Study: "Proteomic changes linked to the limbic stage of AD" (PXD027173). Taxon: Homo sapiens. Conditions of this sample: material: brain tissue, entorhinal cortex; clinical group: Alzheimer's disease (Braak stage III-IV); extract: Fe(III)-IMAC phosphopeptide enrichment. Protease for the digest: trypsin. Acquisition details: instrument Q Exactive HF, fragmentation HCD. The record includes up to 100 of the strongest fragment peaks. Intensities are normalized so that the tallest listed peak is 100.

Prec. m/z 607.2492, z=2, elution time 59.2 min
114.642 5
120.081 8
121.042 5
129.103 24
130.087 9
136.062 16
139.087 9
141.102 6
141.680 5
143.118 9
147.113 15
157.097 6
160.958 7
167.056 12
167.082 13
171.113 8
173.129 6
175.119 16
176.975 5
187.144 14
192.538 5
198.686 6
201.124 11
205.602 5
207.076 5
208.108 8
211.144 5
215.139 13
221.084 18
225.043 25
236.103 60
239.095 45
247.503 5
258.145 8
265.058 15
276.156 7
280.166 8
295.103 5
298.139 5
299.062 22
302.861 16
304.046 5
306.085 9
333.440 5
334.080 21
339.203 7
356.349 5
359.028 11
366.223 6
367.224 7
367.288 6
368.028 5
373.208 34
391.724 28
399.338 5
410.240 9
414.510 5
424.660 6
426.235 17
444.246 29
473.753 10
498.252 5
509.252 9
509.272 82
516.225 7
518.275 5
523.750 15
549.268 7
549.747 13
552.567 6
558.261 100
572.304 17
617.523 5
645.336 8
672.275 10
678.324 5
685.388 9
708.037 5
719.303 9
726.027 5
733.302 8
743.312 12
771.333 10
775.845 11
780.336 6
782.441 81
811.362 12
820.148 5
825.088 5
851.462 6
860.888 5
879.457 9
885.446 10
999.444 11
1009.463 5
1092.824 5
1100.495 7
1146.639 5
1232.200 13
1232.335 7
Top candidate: S[Phospho]PS[Phospho]PLQAPEK - 99%
PTMs: phosphorylation on S1 and phosphorylation on S3
Formula: C46H78N12O22P2
Mass error: +0.8 ppm
From protein: Protein EFR3 homolog B (EFR3B, Q9Y2G0)
Residues: 214-223
Species: Homo sapiens
Measured neutral mass: 1212.484 Da
Order not shown by the fragments: none
Annotation:
* 147.113 = y(1)
* 276.156 = y(2)
* 373.208 = y(3)
* 444.246 = y(4)
* 572.304 = y(5)
* 685.388 = y(6)
* 782.441 = y(7)
* 391.724 = y(7)^2+
* 523.750 = y(9)^2+
* 265.058 = b(2)
* 129.103 = y(1)-18
* 130.087 = y(1)-17
* 258.145 = y(2)-18
* 426.235 = y(4)-18
* 851.462 = y(8)-98
* 167.082 = b(2)-98
* 334.080 = b(3)-98
* 672.275 = b(6)-98
* 743.312 = b(7)-98
* 558.261 = p-98^2+
* 298.139 = int(APE)
* 339.203 = int(PLQ)
* 410.240 = int(PLQA)